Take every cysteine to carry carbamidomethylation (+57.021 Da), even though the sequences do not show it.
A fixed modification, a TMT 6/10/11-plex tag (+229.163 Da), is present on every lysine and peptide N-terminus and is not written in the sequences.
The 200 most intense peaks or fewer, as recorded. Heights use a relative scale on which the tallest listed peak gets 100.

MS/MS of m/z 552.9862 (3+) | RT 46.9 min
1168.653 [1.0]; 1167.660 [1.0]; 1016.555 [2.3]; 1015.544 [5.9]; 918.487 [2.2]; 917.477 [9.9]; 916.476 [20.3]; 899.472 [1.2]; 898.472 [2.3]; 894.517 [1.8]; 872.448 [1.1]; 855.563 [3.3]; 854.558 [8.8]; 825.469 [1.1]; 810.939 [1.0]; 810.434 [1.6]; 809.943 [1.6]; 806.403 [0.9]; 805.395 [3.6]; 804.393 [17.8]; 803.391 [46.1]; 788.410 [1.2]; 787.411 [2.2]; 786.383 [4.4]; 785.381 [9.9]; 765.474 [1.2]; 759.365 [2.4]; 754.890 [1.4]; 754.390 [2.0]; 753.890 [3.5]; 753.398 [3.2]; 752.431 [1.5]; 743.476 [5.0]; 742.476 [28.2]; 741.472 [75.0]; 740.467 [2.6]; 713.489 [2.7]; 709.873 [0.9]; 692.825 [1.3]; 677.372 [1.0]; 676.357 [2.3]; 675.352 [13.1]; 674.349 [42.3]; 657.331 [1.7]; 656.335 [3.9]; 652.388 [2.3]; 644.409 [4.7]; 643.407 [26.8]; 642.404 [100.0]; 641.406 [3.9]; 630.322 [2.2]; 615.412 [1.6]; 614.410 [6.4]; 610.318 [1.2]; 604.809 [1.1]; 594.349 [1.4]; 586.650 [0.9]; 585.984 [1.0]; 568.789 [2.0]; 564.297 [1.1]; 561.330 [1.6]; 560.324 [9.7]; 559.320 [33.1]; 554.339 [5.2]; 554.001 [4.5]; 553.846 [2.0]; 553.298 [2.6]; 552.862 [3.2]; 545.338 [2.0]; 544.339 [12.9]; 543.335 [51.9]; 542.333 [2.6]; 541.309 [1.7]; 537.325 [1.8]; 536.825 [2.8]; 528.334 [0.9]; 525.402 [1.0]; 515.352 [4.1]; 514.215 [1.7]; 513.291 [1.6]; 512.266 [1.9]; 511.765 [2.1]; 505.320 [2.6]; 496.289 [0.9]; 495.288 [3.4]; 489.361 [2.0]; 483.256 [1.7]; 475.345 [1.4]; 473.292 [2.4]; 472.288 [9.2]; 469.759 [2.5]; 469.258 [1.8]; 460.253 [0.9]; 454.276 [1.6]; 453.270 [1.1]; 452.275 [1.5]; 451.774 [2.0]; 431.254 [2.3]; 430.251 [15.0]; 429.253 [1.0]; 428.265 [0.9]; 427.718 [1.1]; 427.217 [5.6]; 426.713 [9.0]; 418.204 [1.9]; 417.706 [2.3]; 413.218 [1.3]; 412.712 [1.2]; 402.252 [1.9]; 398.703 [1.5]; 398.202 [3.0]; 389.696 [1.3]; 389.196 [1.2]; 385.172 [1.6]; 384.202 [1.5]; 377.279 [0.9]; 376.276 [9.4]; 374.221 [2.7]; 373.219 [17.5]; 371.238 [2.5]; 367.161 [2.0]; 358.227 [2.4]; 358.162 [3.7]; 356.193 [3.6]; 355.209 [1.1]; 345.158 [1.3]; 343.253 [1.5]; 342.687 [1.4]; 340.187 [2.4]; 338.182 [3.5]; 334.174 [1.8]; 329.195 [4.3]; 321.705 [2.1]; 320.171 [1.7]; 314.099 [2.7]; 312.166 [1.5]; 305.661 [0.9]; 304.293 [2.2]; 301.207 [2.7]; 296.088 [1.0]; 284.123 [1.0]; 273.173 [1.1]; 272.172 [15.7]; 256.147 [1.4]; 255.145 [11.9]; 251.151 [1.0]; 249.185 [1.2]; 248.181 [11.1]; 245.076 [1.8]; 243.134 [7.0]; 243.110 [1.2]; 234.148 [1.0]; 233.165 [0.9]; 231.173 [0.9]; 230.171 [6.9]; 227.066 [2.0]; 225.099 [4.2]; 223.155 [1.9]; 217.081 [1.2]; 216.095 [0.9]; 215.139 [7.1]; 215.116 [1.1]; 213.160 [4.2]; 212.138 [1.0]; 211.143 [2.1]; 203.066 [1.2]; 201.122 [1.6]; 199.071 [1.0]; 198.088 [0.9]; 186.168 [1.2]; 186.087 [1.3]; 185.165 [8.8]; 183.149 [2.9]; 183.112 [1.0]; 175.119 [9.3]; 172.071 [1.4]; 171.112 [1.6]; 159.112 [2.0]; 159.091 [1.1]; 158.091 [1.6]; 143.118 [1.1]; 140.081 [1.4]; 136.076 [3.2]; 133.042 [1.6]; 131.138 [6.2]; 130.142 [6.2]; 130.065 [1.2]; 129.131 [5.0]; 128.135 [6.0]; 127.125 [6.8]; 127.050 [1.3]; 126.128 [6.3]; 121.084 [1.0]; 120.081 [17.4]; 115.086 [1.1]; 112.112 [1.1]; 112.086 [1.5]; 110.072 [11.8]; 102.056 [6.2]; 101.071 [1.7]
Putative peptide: AELVVIEDSVTPR
Match confidence: high
Chemical formula: C70[13C]4H126N17[15N]O24; Precursor error: +4.3 ppm; Matched intensity: 73%; Organism: Rattus norvegicus; Order taken from the database: none
Peaks accounted for: {"102.056": "E immonium", "112.086": "R-NH3 immonium", "126.128": "reporter ion", "127.125": "reporter ion", "128.135": "reporter ion", "129.131": "reporter ion", "130.142": "reporter ion", "131.138": "reporter ion", "158.091": "y1-NH3", "175.119": "y1", "183.112": "int(VT-H2O)", "185.165": "int(LV-CO)", "186.168": "int(LV-CO) 13C", "201.122": "int(VT)", "203.066": "int(DS)", "213.160": "int(LV)", "215.139": "int(EL-CO)", "217.081": "int(ED-CO)", "227.066": "int(ED-H2O)", "230.171": "cleaved tag", "231.173": "cleaved tag 13C", "243.134": "int(EL)", "245.076": "int(ED)", "255.145": "y2-NH3", "256.147": "y2-NH3 13C", "272.172": "y2", "273.173": "y2 13C", "301.207": "b1", "355.209": "y3-H2O", "356.193": "y3-NH3", "358.162": "int(IED)", "373.219": "y3", "374.221": "y3 13C", "402.252": "a2", "430.251": "b2", "431.254": "b2 13C", "454.276": "y4-H2O", "472.288": "y4", "473.292": "y4 13C", "541.309": "y5-H2O", "543.335": "b3", "544.339": "b3 13C", "545.338": "b3 13C2", "559.320": "y5", "560.324": "y5 13C", "561.330": "y5 13C2", "614.410": "a4", "615.412": "a4 13C", "642.404": "b4", "643.407": "b4 13C", "644.409": "b4 13C2", "656.335": "y6-H2O", "674.349": "y6", "675.352": "y6 13C", "676.357": "y6 13C2", "741.472": "b5", "742.476": "b5 13C", "743.476": "b5 13C2", "785.381": "y7-H2O", "786.383": "y7-H2O 13C", "803.391": "y7", "804.393": "y7 13C", "805.395": "y7 13C2", "806.403": "y7 13C3", "854.558": "b6", "855.563": "b6 13C", "898.472": "y8-H2O", "899.472": "y8-H2O 13C", "916.476": "y8", "917.477": "y8 13C", "918.487": "y8 13C2", "1015.544": "y9", "1016.555": "y9 13C"}

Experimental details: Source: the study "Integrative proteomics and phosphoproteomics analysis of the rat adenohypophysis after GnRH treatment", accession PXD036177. The sample is from Rattus norvegicus. The study asks how gonadotropin-releasing hormone (GnRH) stimulation changes protein abundance and protein phosphorylation in the rat adenohypophysis, in relation to FSH synthesis and secretion. Male rats received a GnRH analog (gonadorelin) or served as negative controls, three pooled replicates per group. Samples were TMT-labelled, combined, fractionated by high-pH HPLC and analysed for the proteome and an IMAC-enriched phosphoproteome. Sample details: material: adenohypophysis; multiplexed conditions: negative control and GnRH (gonadorelin) treated. Enzyme: trypsin. Fragmentation by HCD; spectra measured on Q Exactive HF.